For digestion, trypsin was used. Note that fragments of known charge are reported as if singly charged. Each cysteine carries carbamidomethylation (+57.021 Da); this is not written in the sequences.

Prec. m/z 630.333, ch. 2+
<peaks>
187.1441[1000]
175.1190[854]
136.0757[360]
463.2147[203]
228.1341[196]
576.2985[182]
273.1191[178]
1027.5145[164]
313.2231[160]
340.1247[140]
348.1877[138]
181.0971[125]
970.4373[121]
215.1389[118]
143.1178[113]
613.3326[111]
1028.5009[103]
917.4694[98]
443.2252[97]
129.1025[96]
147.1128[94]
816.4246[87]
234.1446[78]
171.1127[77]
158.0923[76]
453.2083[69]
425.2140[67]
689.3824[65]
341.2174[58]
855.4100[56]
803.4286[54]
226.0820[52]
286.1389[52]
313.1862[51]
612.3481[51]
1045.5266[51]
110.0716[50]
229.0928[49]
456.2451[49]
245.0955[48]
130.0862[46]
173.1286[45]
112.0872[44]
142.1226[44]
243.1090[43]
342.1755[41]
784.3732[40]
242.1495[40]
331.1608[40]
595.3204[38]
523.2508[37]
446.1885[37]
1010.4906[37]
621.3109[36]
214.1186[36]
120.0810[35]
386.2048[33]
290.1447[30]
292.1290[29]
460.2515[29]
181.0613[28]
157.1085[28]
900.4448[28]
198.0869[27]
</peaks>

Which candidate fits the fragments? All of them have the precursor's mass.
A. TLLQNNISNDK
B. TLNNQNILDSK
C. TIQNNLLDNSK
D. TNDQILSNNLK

Candidate C, TIQNNLLDNSK.

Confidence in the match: very high
Marked peaks: a2+ at 187.1441, y4+ at 463.2147, y5+ at 576.2985, y9-H2O+ at 1027.5145, y3+ at 348.1877, b2+ at 215.1389, y9-NH3+ at 1028.5009, y8+ at 917.4694, y1-H2O+ at 129.1025, y1+ at 147.1128, y2+ at 234.1446, y6+ at 689.3824, NLL internal at 341.2174, y7+ at 803.4286, y9+ at 1045.5266, NLLD internal at 456.2451, y1-NH3+ at 130.0862, NNL internal at 342.1755, y3-NH3+ at 331.1608, y4-NH3+ at 446.1885, y8-NH3+ at 900.4448